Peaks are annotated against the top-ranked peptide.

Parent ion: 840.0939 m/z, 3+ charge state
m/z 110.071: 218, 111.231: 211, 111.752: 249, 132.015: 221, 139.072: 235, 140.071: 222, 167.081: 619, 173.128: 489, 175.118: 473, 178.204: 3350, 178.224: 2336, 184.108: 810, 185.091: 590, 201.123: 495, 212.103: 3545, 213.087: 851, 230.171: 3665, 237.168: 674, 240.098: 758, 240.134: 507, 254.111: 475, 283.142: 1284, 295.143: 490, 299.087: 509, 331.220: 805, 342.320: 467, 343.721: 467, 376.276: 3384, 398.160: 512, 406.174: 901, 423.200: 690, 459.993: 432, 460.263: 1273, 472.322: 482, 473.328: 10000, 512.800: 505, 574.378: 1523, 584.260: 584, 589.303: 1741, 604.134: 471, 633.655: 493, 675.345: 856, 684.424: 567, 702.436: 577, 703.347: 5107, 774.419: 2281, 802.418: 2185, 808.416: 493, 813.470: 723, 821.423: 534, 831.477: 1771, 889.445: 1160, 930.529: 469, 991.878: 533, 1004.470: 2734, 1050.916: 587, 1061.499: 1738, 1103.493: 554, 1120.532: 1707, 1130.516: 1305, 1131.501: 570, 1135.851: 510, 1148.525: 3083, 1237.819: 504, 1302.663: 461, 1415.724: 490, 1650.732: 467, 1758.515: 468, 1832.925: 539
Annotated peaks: int SP-H2O (167.08) | int TV-CO (173.13) | int PN-CO (184.11) | int SP (185.09) | int TV (201.12) | int PN (212.10) | tag ion (230.17) | y_2++ (237.17) | int PNA (283.14) | b_1+ (331.22) | y_1+ (376.28) | b_2+ (460.26) | y_2+ (473.33) | y_3+ (574.38) | b_3+ (589.30) | y_4-H2O+ (684.42) | y_4+ (702.44) | b_4+ (703.35) | a_5+ (774.42) | b_5+ (802.42) | y_5-H2O+ (813.47) | y_5+ (831.48) | b_6+ (889.45) | b_7+ (1004.47) | b_8+ (1061.50) | a_9+ (1120.53) | b_9-H2O+ (1130.52) | b_9-NH3+ (1131.50) | b_9+ (1148.53)
Candidates, best first:
1. [TMT6plex]-TEENVSDGSPNAGTVEQTPK[TMT6plex]	firm, 99%
Formula: C99[13C]8H174N26[15N]2O41
Monoisotopic mass: 2517.2600 Da
Precursor mass error: -0.1 ppm
Matched intensity: 70%
Backbone bonds with an ion: 14 of 19
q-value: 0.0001
Source protein: Cyclin-dependent kinase inhibitor 1B (Cdkn1b, P46414)
Taxon: Mus musculus
Precursor neutral mass: 2517.260 Da
Residues the ladder does not order: P10-V15

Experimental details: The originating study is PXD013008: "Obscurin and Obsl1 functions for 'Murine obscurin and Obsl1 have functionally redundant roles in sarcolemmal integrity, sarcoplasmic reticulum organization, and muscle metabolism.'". Origin (species): Mus musculus. Experimental condition: run type: fraction series; material: tibialis anterior muscle. Cleaved with trypsin. The spectra come from LTQ Orbitrap Elite, and fragmentation was by HCD.